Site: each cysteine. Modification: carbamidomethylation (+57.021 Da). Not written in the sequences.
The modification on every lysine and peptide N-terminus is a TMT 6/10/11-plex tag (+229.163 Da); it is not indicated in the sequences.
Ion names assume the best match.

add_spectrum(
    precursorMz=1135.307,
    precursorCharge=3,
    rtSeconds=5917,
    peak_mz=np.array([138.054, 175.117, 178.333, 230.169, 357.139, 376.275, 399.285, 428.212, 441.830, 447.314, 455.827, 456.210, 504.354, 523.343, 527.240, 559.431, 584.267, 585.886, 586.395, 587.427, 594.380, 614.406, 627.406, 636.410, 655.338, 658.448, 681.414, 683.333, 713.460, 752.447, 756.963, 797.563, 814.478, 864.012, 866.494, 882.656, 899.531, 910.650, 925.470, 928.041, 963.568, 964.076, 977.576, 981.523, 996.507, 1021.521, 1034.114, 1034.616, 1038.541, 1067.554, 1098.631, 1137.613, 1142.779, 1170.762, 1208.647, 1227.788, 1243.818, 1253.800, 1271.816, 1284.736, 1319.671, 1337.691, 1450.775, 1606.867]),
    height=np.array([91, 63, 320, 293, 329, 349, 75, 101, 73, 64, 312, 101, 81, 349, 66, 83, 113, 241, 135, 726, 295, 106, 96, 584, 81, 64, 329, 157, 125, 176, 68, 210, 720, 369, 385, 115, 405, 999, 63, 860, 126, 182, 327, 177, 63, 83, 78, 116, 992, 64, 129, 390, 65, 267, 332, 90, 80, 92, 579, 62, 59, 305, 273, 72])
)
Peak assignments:
m/z 376.275: y1
m/z 523.343: y2
m/z 594.380: y3
m/z 681.414: y4
m/z 752.447: y5
m/z 866.494: y6
m/z 981.523: y7
m/z 1038.541: y8
m/z 1137.613: y9
m/z 1208.647: y10
m/z 1337.691: y11
m/z 1450.775: y12
m/z 1606.867: y14
m/z 587.427: b1
m/z 797.563: b3
m/z 399.285: b3++
m/z 910.650: b4
m/z 455.827: b4++
m/z 504.354: b5++
m/z 1170.762: b6
m/z 585.886: b6++
m/z 1271.816: b7
m/z 636.410: b7++
m/z 756.963: b10++
m/z 814.478: b11++
m/z 864.012: b12++
m/z 899.531: b13++
m/z 928.041: b14++
m/z 977.576: b15++
m/z 1034.114: b16++
m/z 1098.631: b17++
m/z 1021.521: y8-NH3
m/z 1319.671: y11-H2O
m/z 447.314: b4-NH3++
m/z 1253.800: b7-H2O
m/z 627.406: b7-H2O++
m/z 559.431: a1
m/z 882.656: a4
m/z 1243.818: a7
m/z 357.139: internal PGSD
m/z 456.210: internal PGSDV
m/z 230.169: cleaved tag
m/z 1034.616: b16++ 13C
Potential peptides:
- KPLLPYTPGSDVAGVIEAVGDNASAFK | 99%
Chemical formula: C147[13C]12H254N33[15N]3O45
Calculated mass: 3402.9007 Da
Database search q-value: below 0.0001
Protein match: Quinone oxidoreductase (CRYZ, Q08257)
Residues: 62-88
Taxon: Homo sapiens

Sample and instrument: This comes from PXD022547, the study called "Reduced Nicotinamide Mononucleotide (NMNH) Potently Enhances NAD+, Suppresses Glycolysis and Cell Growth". Organism(s): Homo sapiens. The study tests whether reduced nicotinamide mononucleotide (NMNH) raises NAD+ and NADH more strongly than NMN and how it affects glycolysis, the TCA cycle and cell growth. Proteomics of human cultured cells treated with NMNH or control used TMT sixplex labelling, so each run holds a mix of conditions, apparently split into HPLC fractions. Conditions of this sample: material: cultured cells. Digest: trypsin. Note that the data were acquired on Orbitrap Fusion Lumos with HCD fragmentation.